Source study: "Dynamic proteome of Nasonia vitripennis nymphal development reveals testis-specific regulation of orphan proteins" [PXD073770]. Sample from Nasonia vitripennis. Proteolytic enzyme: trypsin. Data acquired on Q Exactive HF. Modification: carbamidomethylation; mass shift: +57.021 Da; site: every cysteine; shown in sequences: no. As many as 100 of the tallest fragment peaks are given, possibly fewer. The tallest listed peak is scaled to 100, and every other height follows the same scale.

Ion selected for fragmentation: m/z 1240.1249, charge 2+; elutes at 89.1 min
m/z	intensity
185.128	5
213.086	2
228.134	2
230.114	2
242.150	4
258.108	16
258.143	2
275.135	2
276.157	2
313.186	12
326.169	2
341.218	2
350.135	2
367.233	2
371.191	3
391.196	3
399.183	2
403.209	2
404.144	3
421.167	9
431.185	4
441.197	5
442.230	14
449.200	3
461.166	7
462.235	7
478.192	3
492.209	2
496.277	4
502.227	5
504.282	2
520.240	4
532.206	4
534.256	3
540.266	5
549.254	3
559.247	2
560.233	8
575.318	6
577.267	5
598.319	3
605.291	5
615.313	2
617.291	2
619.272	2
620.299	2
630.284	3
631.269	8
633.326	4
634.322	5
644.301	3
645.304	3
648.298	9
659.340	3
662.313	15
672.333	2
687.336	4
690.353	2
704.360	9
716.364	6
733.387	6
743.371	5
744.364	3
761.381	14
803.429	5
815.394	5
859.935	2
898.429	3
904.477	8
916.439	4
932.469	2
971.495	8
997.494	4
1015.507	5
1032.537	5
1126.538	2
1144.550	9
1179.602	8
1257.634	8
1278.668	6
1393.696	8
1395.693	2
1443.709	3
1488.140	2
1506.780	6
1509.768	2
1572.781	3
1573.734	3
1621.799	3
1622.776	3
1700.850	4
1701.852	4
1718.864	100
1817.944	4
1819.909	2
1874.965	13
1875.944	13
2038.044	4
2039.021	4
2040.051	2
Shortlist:
#1 AIQEYGVPDIDVFQTVELWEK, 99%
Modified residues: none
Chemical formula: C115H171N25O36
Precursor mass error: +1.4 ppm
Intensity explained: 61%
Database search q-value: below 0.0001
Species: Nasonia vitripennis
Precursor neutral mass: 2478.235 Da
Order not shown by the fragments: A1-I2, E20-K21
Annotated peaks: y14 = 1718.86, QE internal = 258.11, b6 = 662.31, b4 = 442.23, b7 = 761.38, y16 = 1874.97, b3 = 313.19, y5 = 704.36, y7 = 904.48, y9 = 1179.60, y11 = 1393.70, y3 = 462.24, a7 = 733.39, y10 = 1278.67, y4 = 575.32, y12 = 1506.78, y8 = 1032.54, b5 = 605.29, b7-H2O = 743.37, PDID internal = 441.20, y6 = 803.43, y8-NH3 = 1015.51, PDIDV internal = 540.27, a6 = 634.32, b2 = 185.13, y14-H2O isotope = 1701.85, y15 = 1817.94, y5-NH3 = 687.34, y14-H2O = 1700.85, IQ internal = 242.15, IQE internal = 371.19, y13 = 1621.80, QEYG internal = 478.19, b6-H2O = 644.30, IQEY internal = 534.26, EYGV internal = 449.20, EYG internal = 350.14, y14++ = 859.94, y2 = 276.16, PDI internal = 326.17, PD internal = 213.09, QT internal = 230.11, y2-H2O = 258.14